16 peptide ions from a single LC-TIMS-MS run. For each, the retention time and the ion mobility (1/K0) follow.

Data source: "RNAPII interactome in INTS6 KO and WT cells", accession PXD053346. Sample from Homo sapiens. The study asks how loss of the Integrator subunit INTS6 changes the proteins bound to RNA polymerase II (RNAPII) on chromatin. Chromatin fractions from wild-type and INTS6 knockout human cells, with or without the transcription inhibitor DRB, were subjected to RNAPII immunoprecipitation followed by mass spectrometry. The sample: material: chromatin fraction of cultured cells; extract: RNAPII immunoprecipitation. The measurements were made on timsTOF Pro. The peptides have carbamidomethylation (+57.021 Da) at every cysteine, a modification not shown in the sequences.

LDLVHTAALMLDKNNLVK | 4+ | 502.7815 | 38.6 min | 0.824
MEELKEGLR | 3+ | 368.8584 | 13.2 min | 0.717
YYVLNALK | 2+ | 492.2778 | 26.2 min | 0.833
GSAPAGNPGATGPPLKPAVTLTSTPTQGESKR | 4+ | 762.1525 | 20.0 min | 0.996
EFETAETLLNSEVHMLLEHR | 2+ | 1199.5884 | 42.6 min | 1.326
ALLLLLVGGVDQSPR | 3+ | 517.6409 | 42.4 min | 0.847
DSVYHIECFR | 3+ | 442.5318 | 21.3 min | 0.747
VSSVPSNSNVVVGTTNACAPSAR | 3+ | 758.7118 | 27.4 min | 0.896
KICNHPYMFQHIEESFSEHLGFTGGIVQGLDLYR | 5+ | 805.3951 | 40.4 min | 0.946
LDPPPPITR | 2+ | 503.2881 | 17.7 min | 0.839
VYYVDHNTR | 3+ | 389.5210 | 9.5 min | 0.722
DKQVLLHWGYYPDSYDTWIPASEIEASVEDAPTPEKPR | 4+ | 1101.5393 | 39.8 min | 0.972
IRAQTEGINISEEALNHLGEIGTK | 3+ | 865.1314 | 30.4 min | 1.030
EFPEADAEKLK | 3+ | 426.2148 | 16.5 min | 0.753
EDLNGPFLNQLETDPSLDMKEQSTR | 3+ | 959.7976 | 32.6 min | 1.079
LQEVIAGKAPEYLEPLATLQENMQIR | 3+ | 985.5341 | 40.5 min | 1.026